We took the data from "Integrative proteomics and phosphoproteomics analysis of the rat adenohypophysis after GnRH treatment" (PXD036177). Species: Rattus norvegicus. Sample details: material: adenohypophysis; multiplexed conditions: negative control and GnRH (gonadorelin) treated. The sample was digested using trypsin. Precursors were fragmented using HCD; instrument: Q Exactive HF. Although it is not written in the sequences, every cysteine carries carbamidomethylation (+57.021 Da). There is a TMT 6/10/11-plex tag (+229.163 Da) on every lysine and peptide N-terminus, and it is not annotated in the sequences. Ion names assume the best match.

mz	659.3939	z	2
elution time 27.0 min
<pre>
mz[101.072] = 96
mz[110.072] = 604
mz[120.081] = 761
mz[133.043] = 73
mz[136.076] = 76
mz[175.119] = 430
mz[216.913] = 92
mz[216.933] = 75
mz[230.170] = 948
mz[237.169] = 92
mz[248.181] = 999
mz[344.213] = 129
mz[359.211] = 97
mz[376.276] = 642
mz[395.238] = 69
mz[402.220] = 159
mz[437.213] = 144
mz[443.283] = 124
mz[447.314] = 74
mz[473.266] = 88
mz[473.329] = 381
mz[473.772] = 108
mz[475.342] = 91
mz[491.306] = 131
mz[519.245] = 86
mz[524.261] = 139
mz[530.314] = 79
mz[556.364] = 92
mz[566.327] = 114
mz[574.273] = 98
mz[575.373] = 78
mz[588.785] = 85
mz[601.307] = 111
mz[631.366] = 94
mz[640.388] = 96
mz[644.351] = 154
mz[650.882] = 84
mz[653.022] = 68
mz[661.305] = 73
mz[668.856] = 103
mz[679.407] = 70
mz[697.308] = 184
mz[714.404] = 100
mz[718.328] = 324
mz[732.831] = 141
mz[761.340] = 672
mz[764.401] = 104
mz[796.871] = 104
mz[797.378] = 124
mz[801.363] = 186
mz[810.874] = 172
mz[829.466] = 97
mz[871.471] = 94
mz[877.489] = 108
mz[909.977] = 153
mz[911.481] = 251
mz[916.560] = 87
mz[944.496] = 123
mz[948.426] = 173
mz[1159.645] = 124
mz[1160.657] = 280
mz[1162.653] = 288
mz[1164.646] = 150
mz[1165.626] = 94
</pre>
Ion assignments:
y1+ +K: 376.276
y2+ +A: 447.314
y3+ +Q: 575.373
y6+ +LEV: 916.560
b2+ +GD: 402.220
b4+ +LE: 644.351
b6+ +VQ: 871.471
parent-NH3++: 650.882
imm. Q: 101.072
tag ion: 230.170
Hits: {"GDLEVQAK": "strong, 90%"}
Modified residues: only the fixed ones | Intensity explained: 20% | Cleavages seen: 5 of 7 | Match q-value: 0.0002 | Order not fixed by the main ion series: G1-D2, L3-E4